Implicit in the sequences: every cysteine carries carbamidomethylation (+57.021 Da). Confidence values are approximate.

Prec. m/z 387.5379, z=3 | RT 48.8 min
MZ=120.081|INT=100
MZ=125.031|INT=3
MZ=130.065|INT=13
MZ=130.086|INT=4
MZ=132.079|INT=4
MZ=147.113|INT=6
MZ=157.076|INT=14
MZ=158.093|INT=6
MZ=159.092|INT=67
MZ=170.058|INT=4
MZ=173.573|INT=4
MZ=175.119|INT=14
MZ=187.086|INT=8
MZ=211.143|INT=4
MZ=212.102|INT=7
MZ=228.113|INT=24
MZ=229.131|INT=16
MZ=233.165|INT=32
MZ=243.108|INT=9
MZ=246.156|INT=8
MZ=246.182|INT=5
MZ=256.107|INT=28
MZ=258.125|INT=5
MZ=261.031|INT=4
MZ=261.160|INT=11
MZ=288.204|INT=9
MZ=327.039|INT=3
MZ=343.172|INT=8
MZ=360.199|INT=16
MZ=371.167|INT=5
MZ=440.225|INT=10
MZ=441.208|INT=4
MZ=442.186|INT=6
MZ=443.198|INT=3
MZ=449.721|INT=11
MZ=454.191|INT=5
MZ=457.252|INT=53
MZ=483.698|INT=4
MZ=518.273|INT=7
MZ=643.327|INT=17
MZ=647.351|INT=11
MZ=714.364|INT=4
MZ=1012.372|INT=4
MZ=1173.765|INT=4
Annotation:
| m/z | ion |
|---|---|
| 175.119 | y1 |
| 246.156 | y2 |
| 360.199 | y3 |
| 457.252 | y4 |
| 229.131 | y4^2 |
| 643.327 | y5 |
| 714.364 | y6 |
| 261.160 | b2 |
| 518.273 | b4 |
| 158.093 | y1-17 |
| 343.172 | y3-17 |
| 440.225 | y4-17 |
| 233.165 | a2 |
| 212.102 | internal PN |
| 258.125 | internal WA |
| 120.081 | imm(F) |
| 159.092 | imm(W) |
Top candidate: FLWAWPNAR (tentative) / FIWAWPNAR (tentative)
Measured neutral mass: 1159.592 Da

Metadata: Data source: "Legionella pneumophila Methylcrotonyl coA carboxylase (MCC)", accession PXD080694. Species in the dataset: Legionella pneumophila subsp. pneumophila and Legionella pneumophila subsp. pneumophila str. Philadelphia 1. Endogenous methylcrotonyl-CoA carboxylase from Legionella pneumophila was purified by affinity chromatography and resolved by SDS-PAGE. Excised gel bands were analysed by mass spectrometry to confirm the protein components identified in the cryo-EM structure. StrepXT affinity purification, SDS-PAGE, gel band excision, digestion, LC-MS/MS on Orbitrap Exploris 240. Experimental condition: strain: Philadelphia 1 (ATCC 33152); extract: StrepXT affinity purification, SDS-PAGE gel band. Digestion was done with trypsin. Which instrument? Orbitrap Exploris 240.